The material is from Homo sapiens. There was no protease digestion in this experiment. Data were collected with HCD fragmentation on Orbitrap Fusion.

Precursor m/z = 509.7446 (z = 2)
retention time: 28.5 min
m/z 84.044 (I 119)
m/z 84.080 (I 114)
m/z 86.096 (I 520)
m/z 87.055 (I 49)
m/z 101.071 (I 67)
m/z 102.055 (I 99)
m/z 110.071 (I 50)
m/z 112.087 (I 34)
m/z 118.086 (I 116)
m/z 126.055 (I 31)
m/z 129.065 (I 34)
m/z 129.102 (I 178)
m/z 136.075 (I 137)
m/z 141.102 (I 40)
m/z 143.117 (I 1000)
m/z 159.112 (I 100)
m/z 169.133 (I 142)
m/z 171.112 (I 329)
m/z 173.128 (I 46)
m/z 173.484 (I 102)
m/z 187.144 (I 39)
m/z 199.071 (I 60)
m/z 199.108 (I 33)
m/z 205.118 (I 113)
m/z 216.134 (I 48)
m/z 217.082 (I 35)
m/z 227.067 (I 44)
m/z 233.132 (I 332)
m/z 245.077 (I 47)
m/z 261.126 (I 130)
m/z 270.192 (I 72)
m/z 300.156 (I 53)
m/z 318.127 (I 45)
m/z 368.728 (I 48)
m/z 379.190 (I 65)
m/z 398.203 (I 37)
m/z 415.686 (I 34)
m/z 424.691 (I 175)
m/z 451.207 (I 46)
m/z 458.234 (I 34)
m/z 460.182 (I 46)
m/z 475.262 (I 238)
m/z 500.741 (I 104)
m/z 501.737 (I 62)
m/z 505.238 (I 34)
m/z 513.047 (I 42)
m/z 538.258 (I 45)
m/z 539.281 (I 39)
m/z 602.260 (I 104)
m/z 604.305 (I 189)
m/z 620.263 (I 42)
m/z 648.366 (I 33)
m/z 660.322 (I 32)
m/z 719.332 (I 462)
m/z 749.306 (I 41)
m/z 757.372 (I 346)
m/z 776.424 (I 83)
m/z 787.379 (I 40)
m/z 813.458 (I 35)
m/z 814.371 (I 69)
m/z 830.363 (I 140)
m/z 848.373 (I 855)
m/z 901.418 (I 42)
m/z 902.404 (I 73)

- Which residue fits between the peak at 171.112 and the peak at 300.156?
  A gap of 129.044 fits glutamate (E), residue mass 129.043.

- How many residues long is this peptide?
  It has 9 residues.

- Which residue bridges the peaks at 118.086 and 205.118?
  gap=87.032; residue=serine (S); residue mass=87.032

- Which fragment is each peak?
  {"y1": 118.086, "y2": 205.118, "y4": 475.262, "y5": 604.305, "y6": 719.332, "y7": 848.373, "y7(2+)": 424.691, "b2": 171.112, "b3": 300.156, "b7": 814.371, "b8(2+)": 451.207, "y4-NH3": 458.234, "y7-H2O": 830.363, "y7-H2O(2+)": 415.686, "a2": 143.117, "precursor-H2O(2+)": 500.741, "internal-ED-CO": 217.082, "internal-ED-H2O": 227.067, "internal-ED": 245.077, "imm(E-H2O)": 84.044, "imm(L/I)": 86.096, "imm(N)": 87.055, "imm(E)": 102.055, "imm(R-NH3)": 112.087}

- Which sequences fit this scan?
  GIEDENRSV
Confidence in the match: 0.99

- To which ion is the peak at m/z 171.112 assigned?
  The peak at m/z 171.112 is assigned to b2, which represents the first 2 residues (GI), charge 1+.

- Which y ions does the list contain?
  y1, y2, y4, y5, y6 and y7.

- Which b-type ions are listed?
  b2, b3, b7 and b8.